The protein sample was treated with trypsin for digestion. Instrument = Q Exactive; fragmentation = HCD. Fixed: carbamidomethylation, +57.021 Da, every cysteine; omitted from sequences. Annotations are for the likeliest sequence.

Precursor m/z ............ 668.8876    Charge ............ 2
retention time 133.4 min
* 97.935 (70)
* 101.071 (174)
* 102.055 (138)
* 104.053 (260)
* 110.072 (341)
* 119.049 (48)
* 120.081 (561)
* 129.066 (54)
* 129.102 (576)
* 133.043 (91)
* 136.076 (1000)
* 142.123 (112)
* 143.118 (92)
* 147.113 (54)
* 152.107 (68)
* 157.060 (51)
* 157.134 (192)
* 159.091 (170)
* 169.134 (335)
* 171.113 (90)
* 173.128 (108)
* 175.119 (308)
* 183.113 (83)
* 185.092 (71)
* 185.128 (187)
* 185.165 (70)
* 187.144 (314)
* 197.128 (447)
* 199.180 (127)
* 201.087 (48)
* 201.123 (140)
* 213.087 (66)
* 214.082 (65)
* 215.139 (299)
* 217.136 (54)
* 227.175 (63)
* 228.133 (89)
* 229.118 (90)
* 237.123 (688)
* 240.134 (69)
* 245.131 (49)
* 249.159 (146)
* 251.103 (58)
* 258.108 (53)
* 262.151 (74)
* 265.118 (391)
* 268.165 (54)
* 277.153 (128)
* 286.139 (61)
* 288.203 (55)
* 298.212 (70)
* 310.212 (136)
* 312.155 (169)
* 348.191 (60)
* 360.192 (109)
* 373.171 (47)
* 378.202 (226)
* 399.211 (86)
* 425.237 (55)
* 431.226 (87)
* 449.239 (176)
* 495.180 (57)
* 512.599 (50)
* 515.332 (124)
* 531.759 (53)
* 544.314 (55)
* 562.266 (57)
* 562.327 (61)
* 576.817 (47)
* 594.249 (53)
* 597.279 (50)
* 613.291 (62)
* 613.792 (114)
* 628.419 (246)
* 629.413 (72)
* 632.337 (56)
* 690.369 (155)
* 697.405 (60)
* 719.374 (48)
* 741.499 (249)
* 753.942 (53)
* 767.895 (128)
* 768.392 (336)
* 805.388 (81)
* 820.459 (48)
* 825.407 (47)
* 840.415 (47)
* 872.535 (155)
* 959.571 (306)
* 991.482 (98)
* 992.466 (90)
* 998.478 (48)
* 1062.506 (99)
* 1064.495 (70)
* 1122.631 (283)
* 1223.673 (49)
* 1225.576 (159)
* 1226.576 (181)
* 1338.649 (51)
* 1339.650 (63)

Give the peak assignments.
104.053 imm(M); 136.076 imm(Y); 175.119 y(1); 187.144 a(2); 197.128 b(2)-H2O; 215.139 b(2); 288.203 y(2); 360.192 b(3)-H2O; 378.202 b(3); 515.332 y(4); 628.419 y(5); 741.499 y(6); 872.535 y(7); 959.571 y(8); 1122.631 y(9); 1223.673 y(10)

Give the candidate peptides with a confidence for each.
LTYSMILNLLR (confidence 0.99)

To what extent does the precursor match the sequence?
With a calculated m/z of 668.8865, the error comes to +1.6 ppm.

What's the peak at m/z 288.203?
m/z 288.203 represents y(2), namely the last 2 residues (LR), charge 1+.

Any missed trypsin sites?
No.

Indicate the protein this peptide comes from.
Uncharacterized protein (NEMVEDRAFT_v1g210670, A7SDN7), residues 467 to 477.